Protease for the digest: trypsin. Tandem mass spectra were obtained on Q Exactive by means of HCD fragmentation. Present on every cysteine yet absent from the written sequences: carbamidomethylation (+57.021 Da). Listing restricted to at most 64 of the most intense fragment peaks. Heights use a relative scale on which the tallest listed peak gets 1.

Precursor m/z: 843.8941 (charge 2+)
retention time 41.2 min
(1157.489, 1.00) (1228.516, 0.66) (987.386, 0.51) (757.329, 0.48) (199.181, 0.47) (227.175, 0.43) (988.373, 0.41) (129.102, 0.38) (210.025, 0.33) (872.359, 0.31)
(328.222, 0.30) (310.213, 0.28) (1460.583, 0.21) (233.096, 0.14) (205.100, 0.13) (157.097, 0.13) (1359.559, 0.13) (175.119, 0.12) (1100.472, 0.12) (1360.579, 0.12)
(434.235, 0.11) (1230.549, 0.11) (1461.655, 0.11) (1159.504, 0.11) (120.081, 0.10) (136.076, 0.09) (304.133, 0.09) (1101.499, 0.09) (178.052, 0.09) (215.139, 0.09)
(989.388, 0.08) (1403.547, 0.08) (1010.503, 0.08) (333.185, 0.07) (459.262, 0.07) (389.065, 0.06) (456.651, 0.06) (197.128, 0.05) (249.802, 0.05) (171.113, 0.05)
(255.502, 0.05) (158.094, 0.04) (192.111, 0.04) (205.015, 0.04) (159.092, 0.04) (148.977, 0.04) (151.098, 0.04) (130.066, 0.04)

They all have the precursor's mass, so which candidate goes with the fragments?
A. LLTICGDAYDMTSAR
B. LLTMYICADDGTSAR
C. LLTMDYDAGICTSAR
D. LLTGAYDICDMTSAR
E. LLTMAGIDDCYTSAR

It is E, LLTMAGIDDCYTSAR.

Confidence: 0.99
Marked peaks: imm. Y = 136.08, y1-NH3 = 158.09, internal-GI = 171.11, y1 = 175.12, internal-LT-H2O = 197.13, a2 = 199.18, internal-TM-CO = 205.10, internal-LT = 215.14, b2 = 227.18, internal-TM = 233.10, internal-TMA = 304.13, b3-H2O = 310.21, b3 = 328.22, y3 = 333.19, y4 = 434.24, b4 = 459.26, y6 = 757.33, y7 = 872.36, y8 = 987.39, y9 = 1100.47, y10 = 1157.49, y11 = 1228.52, y12 = 1359.56